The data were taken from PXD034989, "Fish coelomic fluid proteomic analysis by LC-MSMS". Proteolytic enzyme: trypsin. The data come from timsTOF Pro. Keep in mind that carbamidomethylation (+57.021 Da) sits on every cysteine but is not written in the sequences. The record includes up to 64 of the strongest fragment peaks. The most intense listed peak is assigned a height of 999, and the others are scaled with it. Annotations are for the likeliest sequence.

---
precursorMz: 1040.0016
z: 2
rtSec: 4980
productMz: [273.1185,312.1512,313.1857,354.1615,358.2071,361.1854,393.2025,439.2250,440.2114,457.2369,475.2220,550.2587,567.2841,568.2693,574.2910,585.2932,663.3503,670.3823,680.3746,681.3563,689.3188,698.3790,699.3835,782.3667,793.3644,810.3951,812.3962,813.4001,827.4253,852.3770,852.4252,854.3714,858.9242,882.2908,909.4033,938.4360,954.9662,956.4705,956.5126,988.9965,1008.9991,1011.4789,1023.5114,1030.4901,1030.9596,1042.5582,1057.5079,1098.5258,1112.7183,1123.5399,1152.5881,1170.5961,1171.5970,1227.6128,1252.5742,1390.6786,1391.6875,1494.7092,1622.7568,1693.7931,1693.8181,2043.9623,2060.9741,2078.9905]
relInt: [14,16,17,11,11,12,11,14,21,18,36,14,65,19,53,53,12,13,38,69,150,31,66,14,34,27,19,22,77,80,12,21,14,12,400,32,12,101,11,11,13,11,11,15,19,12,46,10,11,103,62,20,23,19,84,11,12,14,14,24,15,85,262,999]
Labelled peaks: prec+ (2078.99), y8+ (909.40), y6+ (689.32), y10+ (1123.54), b9+ (956.47), y11+ (1252.57), y7+ (852.38), b8+ (827.43), b7-NH3+ (681.36), b6-H2O+ (567.28), b11-H2O+ (1152.59), b6+ (585.29), y5+ (574.29), b10+ (1057.51), b7-H2O+ (680.37), y4+ (475.22), b7+ (698.38), b8-NH3+ (810.40), y15+ (1693.79), b11+ iso1 (1171.60), b5-NH3+ (440.21), b11+ (1170.60), b12+ (1227.61), b6-NH3+ (568.27), b5+ (457.24), internal LAQ (313.19), b3+ (273.12), y14+ (1622.76), y13+ (1494.71), b5-H2O+ (439.23), a7+ (670.38), b13+ iso1 (1391.69), y3+ (361.19), b13+ (1390.68), y18++ (1011.48)
Candidate sequences:
1) GNTLAQLEETLGYDVNDAR - high
Formula: C87H139N25O34
Calculated mass: 2077.9916 Da
Bonds covered: 15 of 18
Precursor neutral mass: 2077.989 Da
Residues whose order the peaks leave open: N2-T3, D17-R19